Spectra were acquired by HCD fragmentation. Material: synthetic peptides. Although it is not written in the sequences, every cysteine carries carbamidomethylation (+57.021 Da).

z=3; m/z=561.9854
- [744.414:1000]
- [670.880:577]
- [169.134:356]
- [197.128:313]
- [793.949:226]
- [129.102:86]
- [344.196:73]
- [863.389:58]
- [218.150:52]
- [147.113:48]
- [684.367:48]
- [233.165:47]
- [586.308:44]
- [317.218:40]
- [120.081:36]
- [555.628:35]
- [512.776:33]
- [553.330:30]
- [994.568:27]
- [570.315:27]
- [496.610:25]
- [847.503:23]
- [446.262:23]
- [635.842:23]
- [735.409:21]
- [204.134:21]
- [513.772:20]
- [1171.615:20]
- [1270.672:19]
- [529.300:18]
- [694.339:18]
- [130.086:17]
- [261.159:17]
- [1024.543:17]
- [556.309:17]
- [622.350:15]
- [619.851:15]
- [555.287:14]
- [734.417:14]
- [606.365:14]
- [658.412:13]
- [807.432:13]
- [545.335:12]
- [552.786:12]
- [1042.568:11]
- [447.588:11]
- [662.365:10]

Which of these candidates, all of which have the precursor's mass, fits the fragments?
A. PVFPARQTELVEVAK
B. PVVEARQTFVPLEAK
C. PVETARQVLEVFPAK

The answer is A, PVFPARQTELVEVAK. Counting the matched b and y ions gives 16 for A, 5 for B and 6 for C.

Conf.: 0.99
Interpreted peaks: immonium F (120.081), y(1)-H2O+ (129.102), y(1)-NH3+ (130.086), y(1)+ (147.113), a(2)+ (169.134), b(2)+ (197.128), y(2)+ (218.150), y(3)+ (317.218), b(3)+ (344.196), y(4)+ (446.262), y(12)+++ (447.588), y(13)+++ (496.610), b(9)++ (513.772), y(5)+ (545.335), p-NH3+++ (556.309), b(10)++ (570.315), b(11)++ (619.851), y(11)++ (622.350), y(6)+ (658.412), y(12)-NH3++ (662.365), y(12)++ (670.880), b(12)++ (684.367), y(13)-H2O++ (735.409), y(13)++ (744.414), y(14)++ (793.949)